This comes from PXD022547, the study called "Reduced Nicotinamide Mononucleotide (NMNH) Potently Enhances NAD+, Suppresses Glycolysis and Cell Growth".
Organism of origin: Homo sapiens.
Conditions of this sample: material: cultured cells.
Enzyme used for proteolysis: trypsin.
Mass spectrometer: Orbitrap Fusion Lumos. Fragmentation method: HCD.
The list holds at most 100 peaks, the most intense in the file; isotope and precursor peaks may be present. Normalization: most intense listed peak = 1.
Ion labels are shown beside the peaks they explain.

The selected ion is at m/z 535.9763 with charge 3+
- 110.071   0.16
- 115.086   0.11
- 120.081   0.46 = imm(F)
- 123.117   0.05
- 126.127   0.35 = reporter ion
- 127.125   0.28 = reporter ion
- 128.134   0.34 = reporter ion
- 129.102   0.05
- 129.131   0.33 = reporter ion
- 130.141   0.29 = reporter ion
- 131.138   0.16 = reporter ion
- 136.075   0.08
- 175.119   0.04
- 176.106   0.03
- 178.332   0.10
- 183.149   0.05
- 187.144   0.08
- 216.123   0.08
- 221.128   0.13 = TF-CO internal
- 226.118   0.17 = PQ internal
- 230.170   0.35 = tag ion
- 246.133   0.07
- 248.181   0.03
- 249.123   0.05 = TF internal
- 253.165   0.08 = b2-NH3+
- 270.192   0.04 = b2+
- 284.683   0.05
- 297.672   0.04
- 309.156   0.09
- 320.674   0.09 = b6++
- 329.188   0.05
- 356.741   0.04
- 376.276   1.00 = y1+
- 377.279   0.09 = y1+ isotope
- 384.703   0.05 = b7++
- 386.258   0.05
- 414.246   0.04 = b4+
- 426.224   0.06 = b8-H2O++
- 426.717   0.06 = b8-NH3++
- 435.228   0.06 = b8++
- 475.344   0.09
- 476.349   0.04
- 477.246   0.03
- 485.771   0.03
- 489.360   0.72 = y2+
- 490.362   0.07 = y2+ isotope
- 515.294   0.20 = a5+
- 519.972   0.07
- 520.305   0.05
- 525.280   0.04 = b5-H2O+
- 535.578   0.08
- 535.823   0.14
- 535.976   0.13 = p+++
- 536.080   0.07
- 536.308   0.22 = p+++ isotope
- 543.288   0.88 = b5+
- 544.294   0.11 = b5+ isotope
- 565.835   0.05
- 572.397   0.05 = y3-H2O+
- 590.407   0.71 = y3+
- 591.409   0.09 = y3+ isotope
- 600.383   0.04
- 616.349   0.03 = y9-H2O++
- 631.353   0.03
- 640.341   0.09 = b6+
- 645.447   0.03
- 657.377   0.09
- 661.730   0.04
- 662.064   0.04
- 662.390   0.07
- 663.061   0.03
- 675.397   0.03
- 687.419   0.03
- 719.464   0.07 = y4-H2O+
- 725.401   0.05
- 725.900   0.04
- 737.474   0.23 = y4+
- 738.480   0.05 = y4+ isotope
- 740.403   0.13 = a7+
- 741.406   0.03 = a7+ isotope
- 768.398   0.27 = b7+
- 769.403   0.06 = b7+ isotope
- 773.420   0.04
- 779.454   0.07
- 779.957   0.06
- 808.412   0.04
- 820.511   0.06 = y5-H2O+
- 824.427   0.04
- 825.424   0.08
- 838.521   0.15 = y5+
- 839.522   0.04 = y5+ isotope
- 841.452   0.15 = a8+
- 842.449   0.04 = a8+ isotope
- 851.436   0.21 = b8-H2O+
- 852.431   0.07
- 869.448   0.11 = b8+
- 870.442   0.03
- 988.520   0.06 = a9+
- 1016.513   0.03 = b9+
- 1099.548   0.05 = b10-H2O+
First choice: LRSGEPQTFTLK[+229.1629], probability 99%
Calculated mass: 1604.9089 Da
Explained intensity: 77%
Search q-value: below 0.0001
Source protein: Integrin beta-1 (ITGB1, P05556)
Location: 123-134
Taxon: Homo sapiens
Observed mass: 1604.907 Da